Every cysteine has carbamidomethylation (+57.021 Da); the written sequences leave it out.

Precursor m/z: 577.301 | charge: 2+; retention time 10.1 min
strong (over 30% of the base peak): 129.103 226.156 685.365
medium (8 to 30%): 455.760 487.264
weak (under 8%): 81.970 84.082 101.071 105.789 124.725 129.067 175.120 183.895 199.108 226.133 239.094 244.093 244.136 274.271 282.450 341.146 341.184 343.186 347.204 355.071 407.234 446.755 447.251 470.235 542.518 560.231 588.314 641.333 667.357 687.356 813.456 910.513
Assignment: AGDPKPTPGSAR - confident
Modifications: none
Chemical formula: C48H80N16O17
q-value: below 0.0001
Protein match: J domain-containing protein (FUG_LOCUS35116, A0A2H3G0V8)
Protein positions: 32-43
Taxon: Gibberella zeae
Precursor neutral mass: 1152.587 Da
Ion assignments: 175.12 (y1) | 487.26 (y5) | 588.31 (y6) | 685.37 (y7) | 343.19 (y7++) | 813.46 (y8) | 407.23 (y8++) | 910.51 (y9) | 455.76 (y9++) | 129.07 (b2) | 244.09 (b3) | 341.15 (b4) | 470.24 (y5-NH3) | 667.36 (y7-H2O) | 446.76 (y9-H2O++) | 447.25 (y9-NH3++) | 101.07 (a2) | 199.11 (internal PT) | 226.16 (internal PK) | 341.18 (internal DPK) | 84.08 (immonium K-NH3)

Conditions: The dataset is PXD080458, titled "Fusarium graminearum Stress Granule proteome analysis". Species sampled: Fusarium graminearum. Sample details: extract: stress granule-enriched fraction. The protease here was trypsin. The mass spectrometer used for acquisition was Q Exactive.